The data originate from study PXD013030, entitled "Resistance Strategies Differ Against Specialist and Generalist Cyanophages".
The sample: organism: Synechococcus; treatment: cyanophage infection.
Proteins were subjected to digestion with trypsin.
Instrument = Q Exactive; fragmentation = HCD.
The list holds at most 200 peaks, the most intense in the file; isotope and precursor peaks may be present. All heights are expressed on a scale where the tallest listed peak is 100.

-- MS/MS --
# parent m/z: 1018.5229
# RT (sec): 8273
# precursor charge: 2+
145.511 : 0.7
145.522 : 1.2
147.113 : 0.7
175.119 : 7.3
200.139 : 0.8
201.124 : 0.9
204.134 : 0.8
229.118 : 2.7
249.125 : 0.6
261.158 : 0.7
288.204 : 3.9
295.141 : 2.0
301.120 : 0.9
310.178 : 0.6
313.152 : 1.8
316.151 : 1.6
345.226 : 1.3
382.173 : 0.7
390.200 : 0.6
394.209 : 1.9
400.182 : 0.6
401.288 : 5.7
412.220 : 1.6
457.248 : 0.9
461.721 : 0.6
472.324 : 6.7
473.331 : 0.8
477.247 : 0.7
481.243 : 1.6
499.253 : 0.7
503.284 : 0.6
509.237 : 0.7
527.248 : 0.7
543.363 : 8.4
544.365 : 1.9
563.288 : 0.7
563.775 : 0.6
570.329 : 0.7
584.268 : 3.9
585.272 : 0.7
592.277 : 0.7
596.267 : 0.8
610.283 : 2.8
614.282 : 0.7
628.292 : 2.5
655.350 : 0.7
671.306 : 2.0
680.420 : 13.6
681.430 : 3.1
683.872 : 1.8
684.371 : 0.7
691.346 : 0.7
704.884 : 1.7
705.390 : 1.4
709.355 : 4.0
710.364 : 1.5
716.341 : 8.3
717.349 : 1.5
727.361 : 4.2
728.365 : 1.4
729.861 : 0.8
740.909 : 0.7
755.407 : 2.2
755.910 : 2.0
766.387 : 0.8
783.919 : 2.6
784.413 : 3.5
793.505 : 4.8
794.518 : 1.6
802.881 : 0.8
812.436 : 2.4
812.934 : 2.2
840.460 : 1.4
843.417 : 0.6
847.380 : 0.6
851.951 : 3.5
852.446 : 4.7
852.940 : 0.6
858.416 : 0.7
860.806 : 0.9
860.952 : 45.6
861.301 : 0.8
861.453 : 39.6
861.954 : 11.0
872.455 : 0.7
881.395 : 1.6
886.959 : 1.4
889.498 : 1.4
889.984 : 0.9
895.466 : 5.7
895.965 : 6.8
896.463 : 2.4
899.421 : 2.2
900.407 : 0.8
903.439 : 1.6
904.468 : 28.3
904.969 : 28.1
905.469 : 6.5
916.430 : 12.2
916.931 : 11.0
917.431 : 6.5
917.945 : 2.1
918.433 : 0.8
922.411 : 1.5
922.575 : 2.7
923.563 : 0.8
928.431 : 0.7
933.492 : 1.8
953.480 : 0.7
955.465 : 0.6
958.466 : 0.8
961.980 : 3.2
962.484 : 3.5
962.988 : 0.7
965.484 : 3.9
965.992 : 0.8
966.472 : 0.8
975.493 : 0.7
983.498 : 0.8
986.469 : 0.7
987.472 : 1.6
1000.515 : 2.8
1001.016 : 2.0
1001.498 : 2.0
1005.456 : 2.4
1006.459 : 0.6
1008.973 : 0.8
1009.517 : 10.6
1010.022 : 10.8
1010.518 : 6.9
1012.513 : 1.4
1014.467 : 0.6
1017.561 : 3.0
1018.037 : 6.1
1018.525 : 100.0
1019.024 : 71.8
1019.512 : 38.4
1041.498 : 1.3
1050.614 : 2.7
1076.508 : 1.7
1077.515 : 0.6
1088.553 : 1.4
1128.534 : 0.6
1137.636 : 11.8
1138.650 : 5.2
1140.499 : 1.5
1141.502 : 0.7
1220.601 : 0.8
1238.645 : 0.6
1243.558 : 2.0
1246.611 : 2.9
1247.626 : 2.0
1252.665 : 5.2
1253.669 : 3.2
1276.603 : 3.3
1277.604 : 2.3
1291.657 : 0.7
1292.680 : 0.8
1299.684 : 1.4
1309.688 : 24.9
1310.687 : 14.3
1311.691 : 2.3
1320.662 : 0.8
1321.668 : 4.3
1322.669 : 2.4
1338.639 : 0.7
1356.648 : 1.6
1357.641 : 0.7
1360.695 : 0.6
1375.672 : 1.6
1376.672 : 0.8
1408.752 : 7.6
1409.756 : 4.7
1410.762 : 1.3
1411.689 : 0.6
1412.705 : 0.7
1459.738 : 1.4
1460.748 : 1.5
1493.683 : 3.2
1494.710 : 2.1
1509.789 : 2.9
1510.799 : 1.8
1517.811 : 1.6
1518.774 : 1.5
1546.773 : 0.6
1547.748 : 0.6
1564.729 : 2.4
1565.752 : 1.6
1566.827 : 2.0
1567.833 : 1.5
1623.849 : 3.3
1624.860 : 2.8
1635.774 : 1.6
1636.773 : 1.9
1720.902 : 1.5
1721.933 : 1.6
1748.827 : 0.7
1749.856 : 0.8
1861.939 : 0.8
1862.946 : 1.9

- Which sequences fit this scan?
  IDSPGGTVGDSQEIHAALLR
P(correct): 99%

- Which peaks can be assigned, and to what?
  175.119  y1
201.124  a2
229.118  b2
288.204  y2
313.152  internal PGGT
316.151  b3
401.288  y3
412.220  internal PGGTV
472.324  y4
473.331  y4 iso1
499.253  a6
509.237  b6-H2O
527.248  b6
543.363  y5
544.365  y5 iso1
610.283  b7-H2O
628.292  b7
655.350  y12^2
680.420  y6
681.430  y6 iso1
704.884  y13^2
705.390  y13^2 iso1
709.355  b8-H2O
710.364  b8-H2O iso1
727.361  b8
728.365  b8 iso1
755.407  y14^2
755.910  y14^2 iso1
766.387  b9-H2O
783.919  y15^2
793.505  y7
812.436  y16^2
812.934  y16^2 iso1
851.951  y17-H2O^2
852.446  y17-NH3^2
852.940  y17-NH3^2 iso1
860.952  y17^2
861.453  y17^2 iso1
861.954  y17^2 iso2
881.395  b10-H2O
895.466  y18-H2O^2
895.965  y18-H2O^2 iso1
896.463  y18-H2O^2 iso2
899.421  b10
904.468  y18^2
904.969  y18^2 iso1
905.469  y18^2 iso2
953.480  y19-NH3^2
961.980  y19^2
962.484  y19^2 iso1
962.988  y19^2 iso2
1009.517  parent-H2O^2
1010.022  parent-H2O^2 iso1
1010.518  parent-H2O^2 iso2
1018.525  parent^2
1019.024  parent^2 iso1
1050.614  y9
1137.636  y10
1243.558  b13
1252.665  y11
1253.669  y11 iso1
1291.657  y12-H2O
1292.680  y12-NH3
1309.688  y12
1310.687  y12 iso1
1311.691  y12 iso2
1338.639  b14-H2O
1356.648  b14
1357.641  b14 iso1
1408.752  y13
1409.756  y13 iso1
1410.762  y13 iso2
1493.683  b15
1509.789  y14
1510.799  y14 iso1
1564.729  b16
1566.827  y15
1567.833  y15 iso1
1623.849  y16
1624.860  y16 iso1
1635.774  b17
1636.773  b17 iso1
1720.902  y17
1748.827  b18
1861.939  b19